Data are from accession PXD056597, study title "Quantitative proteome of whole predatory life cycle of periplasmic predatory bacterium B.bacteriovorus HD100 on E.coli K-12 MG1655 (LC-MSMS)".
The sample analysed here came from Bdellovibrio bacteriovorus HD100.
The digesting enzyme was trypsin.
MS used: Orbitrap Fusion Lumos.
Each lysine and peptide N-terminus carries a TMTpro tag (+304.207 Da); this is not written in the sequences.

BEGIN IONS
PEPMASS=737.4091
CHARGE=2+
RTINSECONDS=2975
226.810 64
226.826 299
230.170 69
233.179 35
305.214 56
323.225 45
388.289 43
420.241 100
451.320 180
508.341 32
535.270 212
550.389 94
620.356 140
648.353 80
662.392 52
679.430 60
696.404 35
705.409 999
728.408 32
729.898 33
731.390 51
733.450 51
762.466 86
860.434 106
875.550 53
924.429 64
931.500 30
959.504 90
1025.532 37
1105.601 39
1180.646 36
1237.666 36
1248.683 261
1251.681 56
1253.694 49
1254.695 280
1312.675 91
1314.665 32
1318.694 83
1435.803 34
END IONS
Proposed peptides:
1. DDIM[Oxidation]EVK (confident)
PTMs: oxidation on M4; Monoisotopic mass: 1472.8042 Da; Error: -0.4 ppm; Matched intensity: 57%; Bonds covered: 6 of 6; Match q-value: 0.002; Protein's organism: Bdellovibrio bacteriovorus
Explained peaks:
* 305.214 = tag ion
* 420.241 = b1+
* 451.320 = y1+
* 535.270 = b2+
* 550.389 = y2+
* 620.356 = a3+
* 648.353 = b3+
* 679.430 = y3+
* 705.409 = precursor-CH4SO++
* 728.408 = precursor-H2O++
* 731.390 = b4-CH4SO+
* 762.466 = y4-CH4SO+
* 860.434 = b5-CH4SO+
* 875.550 = y5-CH4SO+
* 924.429 = b5+
* 959.504 = b6-CH4SO+